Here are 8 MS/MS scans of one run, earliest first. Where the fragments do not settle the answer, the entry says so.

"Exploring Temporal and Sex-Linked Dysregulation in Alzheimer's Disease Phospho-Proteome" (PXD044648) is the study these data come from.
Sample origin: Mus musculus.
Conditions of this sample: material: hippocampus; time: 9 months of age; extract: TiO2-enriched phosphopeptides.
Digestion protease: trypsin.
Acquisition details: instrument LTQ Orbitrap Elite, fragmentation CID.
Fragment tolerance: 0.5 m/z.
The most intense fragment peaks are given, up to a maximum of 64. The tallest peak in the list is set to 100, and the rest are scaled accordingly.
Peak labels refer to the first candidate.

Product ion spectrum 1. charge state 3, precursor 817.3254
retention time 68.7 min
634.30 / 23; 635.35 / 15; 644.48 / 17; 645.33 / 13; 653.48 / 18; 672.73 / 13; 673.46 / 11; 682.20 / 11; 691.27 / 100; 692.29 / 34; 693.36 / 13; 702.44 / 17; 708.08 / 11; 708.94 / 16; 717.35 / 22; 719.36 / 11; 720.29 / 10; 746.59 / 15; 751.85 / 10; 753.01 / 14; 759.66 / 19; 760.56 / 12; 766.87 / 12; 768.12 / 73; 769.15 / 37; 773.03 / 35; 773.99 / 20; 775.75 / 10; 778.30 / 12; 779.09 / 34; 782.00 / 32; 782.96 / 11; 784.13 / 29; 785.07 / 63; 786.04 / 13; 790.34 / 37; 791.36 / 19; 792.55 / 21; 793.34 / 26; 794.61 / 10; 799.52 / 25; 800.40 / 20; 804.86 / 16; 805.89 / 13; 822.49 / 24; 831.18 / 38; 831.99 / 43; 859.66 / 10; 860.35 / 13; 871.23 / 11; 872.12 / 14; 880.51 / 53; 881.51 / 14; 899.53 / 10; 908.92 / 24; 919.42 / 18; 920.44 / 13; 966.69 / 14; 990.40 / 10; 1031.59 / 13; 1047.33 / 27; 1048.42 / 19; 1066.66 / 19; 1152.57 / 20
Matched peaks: y7 691.27; p-H3PO4+++ 785.07; b15++ 880.51; b14++ or b15-H3PO4++ 831.18; y8 790.34; y7 isotope 692.29; b14-H3PO4++ 782.00; y11 1047.33; b16++ 908.92; y6 634.30; b13-H3PO4++ 717.35; b21++ 1152.57; b19++ 1066.66; y11 isotope 1048.42; y8 isotope 791.36; y9 919.42; b11-H3PO4++ or b5 653.48; b11++ 702.44; y9 isotope 920.44; y17++ 899.53; y10 990.40
Best hit: RDS(ph)LTS(ph)PEDELGAEVGDEAGDK (0.65); or RDSLT(ph)S(ph)PEDELGAEVGDEAGDK (0.25); or RDS(ph)LT(ph)SPEDELGAEVGDEAGDK (0.05)
The doubt is over which residue is modified.

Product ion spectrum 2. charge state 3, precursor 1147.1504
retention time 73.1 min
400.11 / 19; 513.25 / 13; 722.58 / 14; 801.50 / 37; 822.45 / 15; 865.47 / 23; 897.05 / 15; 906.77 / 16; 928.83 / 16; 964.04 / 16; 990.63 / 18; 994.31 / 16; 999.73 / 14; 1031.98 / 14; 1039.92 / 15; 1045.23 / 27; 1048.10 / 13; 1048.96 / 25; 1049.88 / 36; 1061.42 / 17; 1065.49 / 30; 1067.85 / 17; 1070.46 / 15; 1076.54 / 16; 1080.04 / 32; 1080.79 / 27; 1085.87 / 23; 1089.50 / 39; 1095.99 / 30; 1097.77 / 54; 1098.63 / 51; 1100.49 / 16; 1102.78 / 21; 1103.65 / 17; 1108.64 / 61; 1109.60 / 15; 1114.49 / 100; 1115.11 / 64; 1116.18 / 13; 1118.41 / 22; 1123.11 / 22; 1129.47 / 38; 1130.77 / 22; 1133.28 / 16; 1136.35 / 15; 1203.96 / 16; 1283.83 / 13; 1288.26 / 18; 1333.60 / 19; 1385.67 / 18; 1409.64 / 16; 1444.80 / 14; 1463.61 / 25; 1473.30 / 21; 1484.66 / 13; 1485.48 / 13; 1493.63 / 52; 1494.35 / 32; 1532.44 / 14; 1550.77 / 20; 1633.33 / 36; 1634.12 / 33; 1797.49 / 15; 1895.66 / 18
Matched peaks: p-H3PO4+++ 1114.49; y28++ 1493.63; y19++ 1089.50; b32++ 1633.33; y9 1065.49; y7 or b10 865.47; y10-H2O 1118.41; b15 1333.60; y23++ or b26++ 1288.26; y26++ 1409.64; y8 994.31; y10 1136.35; y16-H3PO4++ 897.05; y28-H3PO4++ or y27++ 1444.80; y28-H2O++ 1484.66
Best hit: LGGLLPAGGENGPEATDVS(ph)DEDEAAEM(ox)EDEAVR (0.80); or LGGLLPAGGENGPEAT(ph)DVSDEDEAAEM(ox)EDEAVR (0.10)
The doubt is over which residue is modified.

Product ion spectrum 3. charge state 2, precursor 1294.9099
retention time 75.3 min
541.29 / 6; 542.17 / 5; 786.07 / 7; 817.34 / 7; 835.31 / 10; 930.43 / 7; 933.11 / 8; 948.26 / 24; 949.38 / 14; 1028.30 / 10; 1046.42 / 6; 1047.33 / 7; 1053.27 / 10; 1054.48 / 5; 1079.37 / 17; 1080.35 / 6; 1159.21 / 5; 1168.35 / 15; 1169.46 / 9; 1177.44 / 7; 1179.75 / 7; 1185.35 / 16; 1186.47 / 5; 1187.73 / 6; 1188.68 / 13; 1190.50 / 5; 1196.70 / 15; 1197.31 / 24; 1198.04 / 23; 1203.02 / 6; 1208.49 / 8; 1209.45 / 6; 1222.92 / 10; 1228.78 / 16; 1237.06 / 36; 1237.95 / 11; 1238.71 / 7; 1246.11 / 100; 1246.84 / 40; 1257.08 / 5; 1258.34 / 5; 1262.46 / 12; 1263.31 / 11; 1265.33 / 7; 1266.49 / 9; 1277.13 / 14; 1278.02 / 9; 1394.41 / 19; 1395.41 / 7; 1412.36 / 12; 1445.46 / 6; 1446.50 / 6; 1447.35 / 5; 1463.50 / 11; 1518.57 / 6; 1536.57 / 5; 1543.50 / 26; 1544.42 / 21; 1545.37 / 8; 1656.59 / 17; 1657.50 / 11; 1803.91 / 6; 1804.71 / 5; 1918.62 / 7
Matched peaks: p-H3PO4++ 1246.11; y21++ 1237.06; y13 1543.50; b9-H3PO4 948.26; y13 isotope 1544.42; y12-H2O 1394.41; b10-H3PO4 1079.37; y14 1656.59; y11-H3PO4 1185.35; y10 1168.35; b9-H3PO4 isotope 949.38; y21-H3PO4++ 1188.68; y12 1412.36; y14 isotope 1657.50; b9-H2O 1028.30; y9 1053.27; b8-H3PO4 835.31; y11-NH3 1266.49; y10 isotope 1169.46; b11-H3PO4 1208.49; b8 933.11; b10 1177.44; y16 1918.62; y11-H2O 1265.33; b7 786.07; b10-H3PO4 isotope 1080.35; b11-H3PO4 isotope 1209.45; b9 1046.42; y5 541.29; y13-H3PO4 isotope 1446.50; y13-H3PO4 1445.46; b13-H2O 1518.57; b10-H2O 1159.21; y11-H3PO4 isotope 1186.47; b13 1536.57
Best hit: DS(ph)GSDEDFLMEDDDDS(ph)DYGSSK (0.35); or DSGS(ph)DEDFLMEDDDDS(ph)DYGSSK (0.30); or DS(ph)GSDEDFLMEDDDDSDYGSS(ph)K (0.10); or DS(ph)GSDEDFLMEDDDDSDYGS(ph)SK (0.05)
The doubt is over which residue is modified.

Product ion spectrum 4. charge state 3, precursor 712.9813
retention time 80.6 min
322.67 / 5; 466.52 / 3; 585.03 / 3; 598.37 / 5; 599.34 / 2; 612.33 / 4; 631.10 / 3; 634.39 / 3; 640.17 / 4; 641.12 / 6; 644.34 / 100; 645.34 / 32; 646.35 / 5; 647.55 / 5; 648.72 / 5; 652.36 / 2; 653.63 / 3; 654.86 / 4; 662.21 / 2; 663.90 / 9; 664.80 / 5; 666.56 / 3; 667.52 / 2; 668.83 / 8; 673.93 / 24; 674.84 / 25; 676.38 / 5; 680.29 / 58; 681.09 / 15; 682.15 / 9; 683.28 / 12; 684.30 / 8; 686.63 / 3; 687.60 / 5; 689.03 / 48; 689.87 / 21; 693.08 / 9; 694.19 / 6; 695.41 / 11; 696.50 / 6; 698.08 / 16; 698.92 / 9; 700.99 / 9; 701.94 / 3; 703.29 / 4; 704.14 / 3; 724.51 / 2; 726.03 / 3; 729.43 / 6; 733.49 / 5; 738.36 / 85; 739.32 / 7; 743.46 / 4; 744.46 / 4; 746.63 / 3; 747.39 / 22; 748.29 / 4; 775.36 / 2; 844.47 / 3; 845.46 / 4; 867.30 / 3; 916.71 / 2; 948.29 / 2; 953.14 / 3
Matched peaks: y5 644.34; y13++ or b13-H2O++ 738.36; p-H3PO4+++ 680.29; b12-H2O++ 689.03; y5 isotope 645.34; b13++ 747.39; b12++ 698.08; b11-H3PO4++ 598.37; b12-H3PO4++ 648.72; y6 743.46; y7 844.47; b6-H3PO4 652.36
Best hit: KS(ph)S(ph)TVSEDVEATVPMLQR (0.35); or KS(ph)STVS(ph)EDVEATVPMLQR (0.10); or KSS(ph)TVS(ph)EDVEATVPMLQR (0.10); or KS(ph)ST(ph)VSEDVEATVPMLQR (0.10)
The doubt is over which residue is modified.

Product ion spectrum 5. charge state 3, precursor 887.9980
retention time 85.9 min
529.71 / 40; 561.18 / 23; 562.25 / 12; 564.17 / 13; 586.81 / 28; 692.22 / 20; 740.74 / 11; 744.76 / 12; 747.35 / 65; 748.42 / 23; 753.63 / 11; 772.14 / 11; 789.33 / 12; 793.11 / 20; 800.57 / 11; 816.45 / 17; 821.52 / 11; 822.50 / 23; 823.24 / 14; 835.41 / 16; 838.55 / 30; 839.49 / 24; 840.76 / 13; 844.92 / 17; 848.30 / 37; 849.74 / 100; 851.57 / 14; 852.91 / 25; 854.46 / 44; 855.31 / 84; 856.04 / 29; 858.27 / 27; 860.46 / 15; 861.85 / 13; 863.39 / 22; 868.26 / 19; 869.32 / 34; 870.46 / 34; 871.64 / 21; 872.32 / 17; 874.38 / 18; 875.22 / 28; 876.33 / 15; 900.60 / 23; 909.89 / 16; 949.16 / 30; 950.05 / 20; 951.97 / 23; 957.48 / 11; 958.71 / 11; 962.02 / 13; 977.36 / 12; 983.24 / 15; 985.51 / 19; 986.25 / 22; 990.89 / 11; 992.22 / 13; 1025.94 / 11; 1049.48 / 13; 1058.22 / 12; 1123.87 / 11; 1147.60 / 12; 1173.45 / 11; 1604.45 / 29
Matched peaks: p-H3PO4+++ 855.31; y5 747.35; y8++ 529.71; b13 1604.45; y9++ 586.81; b15-H3PO4++ 852.91; y4 561.18; y5 isotope 748.42; y15++ 986.25; b6 692.22; y13++ 844.92; y6 860.46; b14++ 851.57; b5 564.17; b16++ 958.71; y17++ 1123.87
Best hit: GDEDFQS(ph)DSDS(ph)FNPTLWEEQR (0.45); or GDEDFQS(ph)DS(ph)DSFNPTLWEEQR (0.30); or GDEDFQSDS(ph)DS(ph)FNPTLWEEQR (0.25)
The doubt is over which residue is modified.

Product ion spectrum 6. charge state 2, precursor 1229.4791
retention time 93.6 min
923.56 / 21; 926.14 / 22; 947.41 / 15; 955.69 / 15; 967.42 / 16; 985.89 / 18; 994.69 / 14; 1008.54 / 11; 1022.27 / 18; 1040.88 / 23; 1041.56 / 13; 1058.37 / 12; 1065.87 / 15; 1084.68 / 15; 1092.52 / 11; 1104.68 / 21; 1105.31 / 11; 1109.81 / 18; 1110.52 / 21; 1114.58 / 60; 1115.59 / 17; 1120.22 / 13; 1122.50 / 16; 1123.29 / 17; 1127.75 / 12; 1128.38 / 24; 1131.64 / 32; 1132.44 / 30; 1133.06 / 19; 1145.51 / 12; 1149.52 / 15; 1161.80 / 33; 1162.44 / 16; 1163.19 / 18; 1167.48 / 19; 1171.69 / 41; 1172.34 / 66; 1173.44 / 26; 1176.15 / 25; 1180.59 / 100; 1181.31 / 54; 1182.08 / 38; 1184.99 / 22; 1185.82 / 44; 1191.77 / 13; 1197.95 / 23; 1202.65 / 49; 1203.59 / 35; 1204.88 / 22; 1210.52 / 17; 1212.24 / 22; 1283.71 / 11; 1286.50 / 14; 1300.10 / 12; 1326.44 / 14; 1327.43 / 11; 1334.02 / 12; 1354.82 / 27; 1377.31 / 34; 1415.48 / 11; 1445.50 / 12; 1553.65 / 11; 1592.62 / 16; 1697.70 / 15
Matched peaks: p-H3PO4++ 1180.59; b10 1172.34; y10 1114.58; b10 isotope 1173.44; y10 isotope 1115.59; y9 947.41; y12 1286.50; b12-H2O 1326.44; b11-H3PO4 1145.51; y13 1415.48
Best hit: EETEGNES(ph)SEATS(ph)PVNAIYSLA (0.20); or EETEGNESSEAT(ph)S(ph)PVNAIYSLA (0.15); or EET(ph)EGNESSEATS(ph)PVNAIYSLA (0.15); or EETEGNESS(ph)EATS(ph)PVNAIYSLA (0.10)
The doubt is over which residue is modified.

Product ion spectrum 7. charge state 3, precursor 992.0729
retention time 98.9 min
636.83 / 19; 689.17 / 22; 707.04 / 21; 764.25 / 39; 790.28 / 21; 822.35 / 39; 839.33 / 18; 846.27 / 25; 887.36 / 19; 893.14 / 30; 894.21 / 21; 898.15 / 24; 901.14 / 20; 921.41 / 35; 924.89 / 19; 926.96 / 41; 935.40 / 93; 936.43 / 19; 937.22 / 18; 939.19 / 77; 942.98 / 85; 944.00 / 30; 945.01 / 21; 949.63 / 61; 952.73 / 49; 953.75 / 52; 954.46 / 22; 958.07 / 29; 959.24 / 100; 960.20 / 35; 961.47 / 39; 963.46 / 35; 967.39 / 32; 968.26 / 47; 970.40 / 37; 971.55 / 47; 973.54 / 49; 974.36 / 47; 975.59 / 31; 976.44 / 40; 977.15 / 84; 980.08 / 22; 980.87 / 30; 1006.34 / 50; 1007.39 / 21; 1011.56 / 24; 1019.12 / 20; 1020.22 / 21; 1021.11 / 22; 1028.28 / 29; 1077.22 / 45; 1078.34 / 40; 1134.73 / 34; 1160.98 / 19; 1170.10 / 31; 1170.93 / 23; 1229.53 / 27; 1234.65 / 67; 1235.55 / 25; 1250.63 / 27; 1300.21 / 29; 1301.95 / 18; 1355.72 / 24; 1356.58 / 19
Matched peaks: p-H3PO4+++ 959.24; y8 935.40; b23++ 1234.65; b17++ 949.63; y9 1006.34; b19-H3PO4++ 971.55; b20++ or y10 1077.22; y7 822.35; b21++ 1134.73; b22++ 1170.10; b16++ 893.14; b24++ 1300.21; b19-H2O++ 1011.56; b13++ or y6 707.04; y9 isotope 1007.39; y8 isotope 936.43; b22-H2O++ 1160.98
Best hit: SEPSS(ph)PDHGSS(ph)AIEQDLAALDAEMTQK (0.25); or SEPSS(ph)PDHGS(ph)SAIEQDLAALDAEMTQK (0.15); or SEPS(ph)S(ph)PDHGSSAIEQDLAALDAEMTQK (0.15); or S(ph)EPSS(ph)PDHGSSAIEQDLAALDAEMTQK (0.10)
The doubt is over which residue is modified.

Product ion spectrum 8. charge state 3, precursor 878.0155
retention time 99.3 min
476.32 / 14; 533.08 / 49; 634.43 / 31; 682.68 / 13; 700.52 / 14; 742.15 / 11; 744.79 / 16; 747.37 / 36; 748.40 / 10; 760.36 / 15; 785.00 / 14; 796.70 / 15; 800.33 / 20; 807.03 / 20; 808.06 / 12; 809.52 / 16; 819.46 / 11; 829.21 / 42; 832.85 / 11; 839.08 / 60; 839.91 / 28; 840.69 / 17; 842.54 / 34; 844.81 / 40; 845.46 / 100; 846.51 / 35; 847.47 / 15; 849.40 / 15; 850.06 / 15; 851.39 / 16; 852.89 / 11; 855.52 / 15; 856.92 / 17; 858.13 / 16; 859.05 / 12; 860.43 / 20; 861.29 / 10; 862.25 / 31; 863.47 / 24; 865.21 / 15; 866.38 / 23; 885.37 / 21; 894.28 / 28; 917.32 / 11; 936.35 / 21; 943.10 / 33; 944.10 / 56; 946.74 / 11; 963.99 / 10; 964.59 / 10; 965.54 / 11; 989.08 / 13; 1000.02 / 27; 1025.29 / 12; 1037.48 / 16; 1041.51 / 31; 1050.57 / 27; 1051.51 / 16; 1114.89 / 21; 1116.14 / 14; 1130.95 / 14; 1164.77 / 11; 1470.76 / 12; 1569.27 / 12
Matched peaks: p-H3PO4+++ 845.46; y5 533.08; b15-H3PO4++ 844.81; y7 747.37; b16++ 943.10; b18-H2O++ 1041.51; y6 634.43; b16-H3PO4++ or b15++ 894.28; b18++ 1050.57; b17++ 1000.02; b20++ 1114.89; b14-H3PO4++ 809.52; b8-H3PO4 or b14-H2O++ 849.40; y14++ 760.36; b13++ 785.00; y4 476.32; y9 917.32; y7 isotope 748.40; y18-H3PO4++ 963.99
Best hit: YVEDTDGS(ph)S(ph)PEDLM(ox)AVLTGAEEK (0.50); or YVEDT(ph)DGSS(ph)PEDLM(ox)AVLTGAEEK (0.35)
The doubt is over which residue is modified.